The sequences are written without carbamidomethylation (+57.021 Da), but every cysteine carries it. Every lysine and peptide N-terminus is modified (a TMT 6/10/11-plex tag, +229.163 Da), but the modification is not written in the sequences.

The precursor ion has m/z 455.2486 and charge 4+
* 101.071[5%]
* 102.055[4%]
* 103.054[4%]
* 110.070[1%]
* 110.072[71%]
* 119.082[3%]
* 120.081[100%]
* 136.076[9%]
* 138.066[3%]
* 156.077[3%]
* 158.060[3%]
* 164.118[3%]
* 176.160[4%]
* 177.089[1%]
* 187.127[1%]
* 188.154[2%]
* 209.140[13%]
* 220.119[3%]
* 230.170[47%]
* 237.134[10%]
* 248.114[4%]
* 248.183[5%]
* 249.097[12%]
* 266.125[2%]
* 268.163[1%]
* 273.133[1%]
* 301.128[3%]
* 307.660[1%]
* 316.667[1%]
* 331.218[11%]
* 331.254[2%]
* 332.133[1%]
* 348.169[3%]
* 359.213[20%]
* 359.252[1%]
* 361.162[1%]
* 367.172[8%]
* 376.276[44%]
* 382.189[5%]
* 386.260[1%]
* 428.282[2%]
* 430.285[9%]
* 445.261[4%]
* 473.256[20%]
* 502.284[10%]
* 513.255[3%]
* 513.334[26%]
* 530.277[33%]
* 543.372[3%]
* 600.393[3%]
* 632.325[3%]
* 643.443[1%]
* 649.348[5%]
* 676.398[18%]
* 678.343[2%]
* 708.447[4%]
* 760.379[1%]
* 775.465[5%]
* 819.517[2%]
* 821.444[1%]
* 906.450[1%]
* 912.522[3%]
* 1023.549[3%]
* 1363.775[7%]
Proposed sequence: ENGFTQHVYHK (prob. 0.99)
PTMs: only the fixed ones
Elemental formula: C77[13C]8H126N20[15N]2O22
Theoretical neutral mass: 1816.9626 Da
Mass error: +1.5 ppm
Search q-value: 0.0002
From protein: La-related protein 1 (LARP1, Q6PKG0)
Stretches of unproven order: F4-Q6
Explained peaks:
ion	m/z
Imm-Q	101.071
Imm-E	102.055
Imm-H	110.072
Imm-F	120.081
Imm-Y	136.076
HV-CO internal	209.140
intact tag	230.170
HV internal	237.134
QH internal	266.125
YH-CO internal	273.133
YH internal	301.128
a_1+	331.218
b_1+	359.213
y_1-NH3+	359.252
TQH internal	367.172
y_1+	376.276
a_2+	445.261
b_2+	473.256
a_3+	502.284
b_3-NH3+	513.255
y_2+	513.334
b_3+	530.277
y_3+	676.398
b_5-H2O+	760.379
y_4+	775.465
b_6+	906.450
y_5+	912.522
y_6-NH3+	1023.549

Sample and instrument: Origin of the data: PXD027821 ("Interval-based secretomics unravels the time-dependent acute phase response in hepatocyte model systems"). The sample originates from Homo sapiens. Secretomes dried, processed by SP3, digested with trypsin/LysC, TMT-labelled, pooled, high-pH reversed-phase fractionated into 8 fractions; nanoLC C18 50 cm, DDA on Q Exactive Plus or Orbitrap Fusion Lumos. Sample conditions: material: secretome (cell culture supernatant). The peptides result from digestion with trypsin.